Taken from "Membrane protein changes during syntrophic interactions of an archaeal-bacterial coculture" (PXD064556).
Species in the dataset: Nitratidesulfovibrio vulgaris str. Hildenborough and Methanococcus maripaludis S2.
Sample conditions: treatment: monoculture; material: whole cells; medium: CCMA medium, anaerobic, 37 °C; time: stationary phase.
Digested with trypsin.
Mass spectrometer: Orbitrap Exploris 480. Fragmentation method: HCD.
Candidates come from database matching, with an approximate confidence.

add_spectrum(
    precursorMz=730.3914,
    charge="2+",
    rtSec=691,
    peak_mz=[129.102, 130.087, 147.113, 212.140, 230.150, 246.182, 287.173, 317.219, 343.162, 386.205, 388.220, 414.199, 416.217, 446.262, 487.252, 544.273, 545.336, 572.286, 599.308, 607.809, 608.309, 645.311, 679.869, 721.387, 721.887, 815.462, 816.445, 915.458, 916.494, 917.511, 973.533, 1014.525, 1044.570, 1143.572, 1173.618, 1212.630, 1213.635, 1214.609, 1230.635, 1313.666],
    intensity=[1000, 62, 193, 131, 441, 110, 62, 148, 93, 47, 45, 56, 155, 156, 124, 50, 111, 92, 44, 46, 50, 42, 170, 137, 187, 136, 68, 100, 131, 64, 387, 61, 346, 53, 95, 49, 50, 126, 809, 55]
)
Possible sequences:
1. TKGEAGTGNVVEAVK (very high, 99%)
Intensity explained: 94% | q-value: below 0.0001 | Source protein: Pyridoxal 5'-phosphate synthase subunit PdxS (pdxS, Q6M115) | Neutral mass: 1458.768 Da
Peak annotations: y1 147.11, y2 246.18, y3 317.22, y4 446.26, y5 545.34, y8 815.46, y10 973.53, y11 1044.57, y12 1173.62, y13 1230.64, y14++ 679.87, b2 230.15, b3 287.17, b4 416.22, b5 487.25, b6 544.27, b10 915.46, b11 1014.53, b12 1143.57, b12++ 572.29, b13 1214.61, b13++ 607.81, b14 1313.67, y1-H2O 129.10, y1-NH3 130.09, y13-H2O 1212.63, b2-H2O 212.14, b8-NH3++ 343.16, a4 388.22, parent-H2O++ 721.39, int(KGEA) 386.21, b13++ isotope 608.31, parent-H2O++ isotope 721.89, y13-H2O isotope 1213.64